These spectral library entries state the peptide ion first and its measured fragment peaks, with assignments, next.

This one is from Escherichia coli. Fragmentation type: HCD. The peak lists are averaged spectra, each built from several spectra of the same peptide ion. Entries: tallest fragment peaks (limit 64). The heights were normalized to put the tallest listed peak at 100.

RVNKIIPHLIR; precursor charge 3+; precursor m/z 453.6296
mz 748.490 abund 10 y6
mz 728.466 abund 7
mz 724.489 abund 12 b6
mz 721.448 abund 8
mz 696.494 abund 14 a6
mz 668.398 abund 12
mz 650.414 abund 10
mz 635.404 abund 95 y5
mz 628.330 abund 7
mz 622.841 abund 31
mz 614.333 abund 9
mz 611.413 abund 23
mz 607.290 abund 13
mz 583.410 abund 7
mz 550.343 abund 12
mz 538.352 abund 24 y4
mz 537.327 abund 22
mz 508.303 abund 7
mz 500.269 abund 17
mz 498.319 abund 32 b4
mz 490.733 abund 7
mz 487.245 abund 8
mz 486.347 abund 9
mz 474.270 abund 15
mz 445.254 abund 10
mz 444.770 abund 7
mz 435.220 abund 6
mz 425.229 abund 9
mz 401.289 abund 23 y3
mz 400.268 abund 7
mz 387.276 abund 6
mz 376.884 abund 6
mz 373.222 abund 13
mz 372.677 abund 5
mz 361.229 abund 9
mz 348.750 abund 45
mz 326.175 abund 6
mz 325.150 abund 7
mz 318.206 abund 43 y5(2+)
mz 306.206 abund 22 b5(2+)
mz 297.200 abund 31 b5-H2O(2+)
mz 292.207 abund 28
mz 274.190 abund 5
mz 269.678 abund 18 y4(2+)
mz 257.127 abund 14
mz 253.131 abund 27
mz 244.168 abund 9
mz 235.121 abund 30 internal PH
mz 207.126 abund 5 internal PH-CO
mz 201.125 abund 9
mz 197.130 abund 11
mz 186.089 abund 18
mz 175.120 abund 36 y1
mz 169.135 abund 17
mz 166.062 abund 8
mz 158.095 abund 6 y1-NH3
mz 156.078 abund 12
mz 147.114 abund 13
mz 136.077 abund 50
mz 130.087 abund 8
mz 129.103 abund 58
mz 120.082 abund 10 b2-NH3(2+)
mz 112.088 abund 6 immonium R-NH3
mz 110.072 abund 100 immonium H
Conf.: 0.99